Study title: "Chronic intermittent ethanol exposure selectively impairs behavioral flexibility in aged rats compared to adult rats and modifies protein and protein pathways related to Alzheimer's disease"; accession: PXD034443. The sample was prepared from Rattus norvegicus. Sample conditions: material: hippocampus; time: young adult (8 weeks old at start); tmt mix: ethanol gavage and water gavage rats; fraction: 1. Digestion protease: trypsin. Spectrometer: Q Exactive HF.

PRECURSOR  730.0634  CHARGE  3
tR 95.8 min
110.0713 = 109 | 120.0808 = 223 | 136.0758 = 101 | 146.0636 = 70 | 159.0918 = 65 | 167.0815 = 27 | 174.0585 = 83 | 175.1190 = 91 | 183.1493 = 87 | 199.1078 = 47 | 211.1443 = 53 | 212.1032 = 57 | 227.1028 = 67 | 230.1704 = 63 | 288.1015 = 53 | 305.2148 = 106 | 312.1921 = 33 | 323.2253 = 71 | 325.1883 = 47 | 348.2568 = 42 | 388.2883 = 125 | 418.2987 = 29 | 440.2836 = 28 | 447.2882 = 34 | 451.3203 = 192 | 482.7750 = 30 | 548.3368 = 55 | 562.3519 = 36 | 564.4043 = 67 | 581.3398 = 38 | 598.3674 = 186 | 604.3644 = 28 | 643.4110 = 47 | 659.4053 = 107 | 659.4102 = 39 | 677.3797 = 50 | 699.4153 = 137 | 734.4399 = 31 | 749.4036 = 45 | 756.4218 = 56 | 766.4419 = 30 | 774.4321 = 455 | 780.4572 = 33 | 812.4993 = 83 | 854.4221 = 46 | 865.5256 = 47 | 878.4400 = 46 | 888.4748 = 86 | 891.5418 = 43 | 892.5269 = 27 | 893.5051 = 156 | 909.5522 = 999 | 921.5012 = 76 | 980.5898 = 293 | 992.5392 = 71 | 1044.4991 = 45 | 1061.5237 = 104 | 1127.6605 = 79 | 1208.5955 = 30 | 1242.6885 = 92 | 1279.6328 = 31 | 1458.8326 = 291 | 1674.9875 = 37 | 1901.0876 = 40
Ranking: {"[+42.0106]-MNPEK[+304.2071]DFAPLTPNIVR": "99%"}
Elemental formula: C92[13C]7H159N23[15N]2O28S
Explained intensity: 71%
Bonds covered: 11 of 15
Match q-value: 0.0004
Protein: Protein VAC14 homolog (Vac14, Q80W92)
Observed mass: 2187.168 Da
Peak labels: 120.0808 imm. F | 146.0636 a1+ | 174.0585 b1+ | 175.1190 y1+ | 183.1493 int. PL-CO | 199.1078 int. TP | 211.1443 int. PL | 212.1032 int. NP | 227.1028 int. PE | 288.1015 b2+ | 305.2148 tag ion | 312.1921 int. PLT | 325.1883 int. PNI | 548.3368 int. K[+304.2071]D | 562.3519 int. EK[+304.2071] | 581.3398 y5-NH3+ | 598.3674 y5+ | 659.4053 int. PEK[+304.2071] | 677.3797 int. EK[+304.2071]D | 699.4153 y6+ | 766.4419 int. K[+304.2071]DFA | 774.4321 int. PEK[+304.2071]D | 812.4993 y7+ | 891.5418 y8-H2O+ | 892.5269 y8-NH3+ | 893.5051 y13-H2O++ | 909.5522 y8+ | 921.5012 int. PEK[+304.2071]DF | 980.5898 y9+ | 992.5392 int. PEK[+304.2071]DFA | 1044.4991 b6-NH3+ | 1061.5237 b6+ | 1127.6605 y10+ | 1208.5955 b7+ | 1242.6885 y11+ | 1279.6328 b8+ | 1674.9875 y12+ | 1901.0876 y14+